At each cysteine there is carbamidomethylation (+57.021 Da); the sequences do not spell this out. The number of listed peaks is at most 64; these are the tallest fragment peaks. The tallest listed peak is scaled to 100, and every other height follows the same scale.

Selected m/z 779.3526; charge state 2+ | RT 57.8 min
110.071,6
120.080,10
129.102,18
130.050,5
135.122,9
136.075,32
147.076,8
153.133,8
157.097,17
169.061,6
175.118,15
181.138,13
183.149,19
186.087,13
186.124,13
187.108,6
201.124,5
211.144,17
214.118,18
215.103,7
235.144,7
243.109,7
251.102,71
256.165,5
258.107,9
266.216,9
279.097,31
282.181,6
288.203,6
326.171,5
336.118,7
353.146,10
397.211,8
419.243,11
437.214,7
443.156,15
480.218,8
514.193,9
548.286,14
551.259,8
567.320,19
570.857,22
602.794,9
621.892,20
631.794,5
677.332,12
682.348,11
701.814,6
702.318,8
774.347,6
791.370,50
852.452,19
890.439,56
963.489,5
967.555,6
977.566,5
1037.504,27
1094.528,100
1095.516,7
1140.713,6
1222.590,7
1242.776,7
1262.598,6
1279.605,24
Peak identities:
- 175.12: y1
- 288.20: y2
- 419.24: y3
- 548.29: y4
- 677.33: y5
- 791.37: y6
- 890.44: y7
- 1037.50: y8
- 1094.53: y9
- 1222.59: y10
- 1279.61: y11
- 279.10: b2
- 336.12: b3
- 774.35: y6-NH3
- 437.21: y7-NH3^2+
- 602.79: y10-H2O^2+
- 631.79: y11-NH3^2+
- 251.10: a2
- 186.09: internal-GQ
- 186.12: internal-VN-CO
- 214.12: internal-VN
- 243.11: internal-GQG
- 120.08: immonium F
- 136.08: immonium Y
Best candidate: DYGQGFVNEEMIR
Probability correct: 99%
PTMs: none; Calculated monoisotopic mass: 1556.6929 Da; Mass error: -1.5 ppm; Share of listed intensity explained: 58%; Source protein: NADH-cytochrome b5 reductase 3 (CYB5R3, P00387); Position in protein: 247-259; Neutral mass: 1556.691 Da

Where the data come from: The sample under study is from Homo sapiens. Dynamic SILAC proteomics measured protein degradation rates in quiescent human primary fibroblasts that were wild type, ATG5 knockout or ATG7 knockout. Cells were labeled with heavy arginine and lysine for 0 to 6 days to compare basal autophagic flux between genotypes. Conditions of this sample: strain: HCA2-hTert; material: primary fibroblasts; genotype: ATG7 knockout; treatment: heavy SILAC labeling (13C6 Arg, 13C6 Lys); time: 6 days of labeling; medium: SILAC MEM with 15% dialyzed FBS; setting: confluent quiescent culture. For these spectra the fragmentation method was HCD.